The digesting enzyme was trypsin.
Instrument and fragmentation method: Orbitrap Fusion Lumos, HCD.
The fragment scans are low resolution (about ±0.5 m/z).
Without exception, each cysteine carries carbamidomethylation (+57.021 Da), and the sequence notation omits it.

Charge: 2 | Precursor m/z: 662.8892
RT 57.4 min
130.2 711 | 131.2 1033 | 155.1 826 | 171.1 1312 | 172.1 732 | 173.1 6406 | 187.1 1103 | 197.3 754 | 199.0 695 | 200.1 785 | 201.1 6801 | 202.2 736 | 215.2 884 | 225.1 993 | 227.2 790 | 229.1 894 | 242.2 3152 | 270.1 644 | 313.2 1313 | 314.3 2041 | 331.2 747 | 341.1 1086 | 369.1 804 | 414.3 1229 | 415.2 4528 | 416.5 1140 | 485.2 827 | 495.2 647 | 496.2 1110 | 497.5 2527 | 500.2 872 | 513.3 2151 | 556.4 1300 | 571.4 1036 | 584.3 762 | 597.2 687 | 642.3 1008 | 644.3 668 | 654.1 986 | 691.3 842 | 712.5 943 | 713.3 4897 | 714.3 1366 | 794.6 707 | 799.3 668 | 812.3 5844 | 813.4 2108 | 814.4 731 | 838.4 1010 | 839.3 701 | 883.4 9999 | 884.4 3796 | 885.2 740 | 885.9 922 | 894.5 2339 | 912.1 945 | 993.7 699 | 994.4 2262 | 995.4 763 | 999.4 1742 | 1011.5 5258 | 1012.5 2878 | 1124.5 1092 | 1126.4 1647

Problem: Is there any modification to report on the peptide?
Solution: Yes (a heavy SILAC label on K12).

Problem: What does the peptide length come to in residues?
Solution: Peptide length = 12 residues.

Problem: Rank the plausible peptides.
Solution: SLLQAVANLPYK[+8.0142]
Confidence in the match: 99%

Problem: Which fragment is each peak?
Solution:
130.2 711 [none] | 131.2 1033 [none] | 155.1 826 [y1] | 171.1 1312 [none] | 172.1 732 [none] | 173.1 6406 [a2] | 187.1 1103 [none] | 197.3 754 [none] | 199.0 695 [none] | 200.1 785 [none] | 201.1 6801 [b2] | 202.2 736 [none] | 215.2 884 [none] | 225.1 993 [none] | 227.2 790 [none] | 229.1 894 [none] | 242.2 3152 [none] | 270.1 644 [none] | 313.2 1313 [none] | 314.3 2041 [b3] | 331.2 747 [none] | 341.1 1086 [none] | 369.1 804 [none] | 414.3 1229 [a4] | 415.2 4528 [y3] | 416.5 1140 [none] | 485.2 827 [a5] | 495.2 647 [b5-H2O] | 496.2 1110 [b5-NH3] | 497.5 2527 [none] | 500.2 872 [none] | 513.3 2151 [b5] | 556.4 1300 [none] | 571.4 1036 [none] | 584.3 762 [a6] | 597.2 687 [none] | 642.3 1008 [y5] | 644.3 668 [none] | 654.1 986 [precursor-H2O(2+)] | 691.3 842 [none] | 712.5 943 [none] | 713.3 4897 [y6] | 714.3 1366 [y6 M+1] | 794.6 707 [none] | 799.3 668 [none] | 812.3 5844 [y7] | 813.4 2108 [y7 M+1] | 814.4 731 [none] | 838.4 1010 [none] | 839.3 701 [none] | 883.4 9999 [y8] | 884.4 3796 [y8 M+1] | 885.2 740 [none] | 885.9 922 [none] | 894.5 2339 [none] | 912.1 945 [none] | 993.7 699 [none] | 994.4 2262 [none] | 995.4 763 [none] | 999.4 1742 [none] | 1011.5 5258 [y9] | 1012.5 2878 [y9 M+1] | 1124.5 1092 [y10] | 1126.4 1647 [none]

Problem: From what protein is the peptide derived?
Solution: Collagen alpha-1(XII) chain (COL12A1, A0A4X1UX90), residues 1262 to 1273; number of other genes with the same peptide: 1.

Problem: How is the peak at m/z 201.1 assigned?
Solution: What appears at m/z 201.1 is b2, namely the first 2 residues (SL), charge 1+.

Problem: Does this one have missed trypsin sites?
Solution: There are none.